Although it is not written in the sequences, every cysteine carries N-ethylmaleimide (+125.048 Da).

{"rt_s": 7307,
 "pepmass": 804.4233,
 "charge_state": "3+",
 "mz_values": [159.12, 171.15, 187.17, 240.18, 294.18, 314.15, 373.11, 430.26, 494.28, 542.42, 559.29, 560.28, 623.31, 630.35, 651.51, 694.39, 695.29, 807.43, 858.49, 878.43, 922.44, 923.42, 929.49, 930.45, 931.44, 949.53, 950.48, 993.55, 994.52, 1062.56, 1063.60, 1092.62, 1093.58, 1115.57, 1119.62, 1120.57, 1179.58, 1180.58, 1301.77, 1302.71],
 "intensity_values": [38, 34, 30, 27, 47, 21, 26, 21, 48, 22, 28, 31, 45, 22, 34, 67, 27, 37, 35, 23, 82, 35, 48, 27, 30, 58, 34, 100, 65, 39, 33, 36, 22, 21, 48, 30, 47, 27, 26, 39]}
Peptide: [+42.0106]-LKGYTSWAIGLSVADLAESIM[+15.9949]K
Confidence in the match: uncertain
Measured neutral mass: 2410.248 Da
Fragment annotation: y2 294.18; y4 494.28; y5 623.31; y6 694.39; y7 807.43; y8 922.44; y9 993.55; y10 1092.62; y11 1179.58; b3++ 171.15; b7 878.43; b8 949.53; b9 1062.56; b10 1119.62; b10++ 560.28; b8-H2O 931.44; b12-H2O 1301.77; b12-H2O++ 651.51; immonium W 159.12; y6 isotope 695.29; y8 isotope 923.42; b8 isotope 950.48; y9 isotope 994.52; b9 isotope 1063.60; y10 isotope 1093.58; b10 isotope 1120.57; y11 isotope 1180.58

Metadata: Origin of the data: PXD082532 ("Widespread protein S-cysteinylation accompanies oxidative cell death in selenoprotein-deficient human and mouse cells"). The study covers Homo sapiens and Mus musculus. Conditions of this sample: extract: in-gel tryptic digest. The digest was prepared with trypsin. Mass spectrometer: Orbitrap Fusion Lumos. Fragmentation method: HCD. The fragment scans are low resolution (about ±0.5 m/z).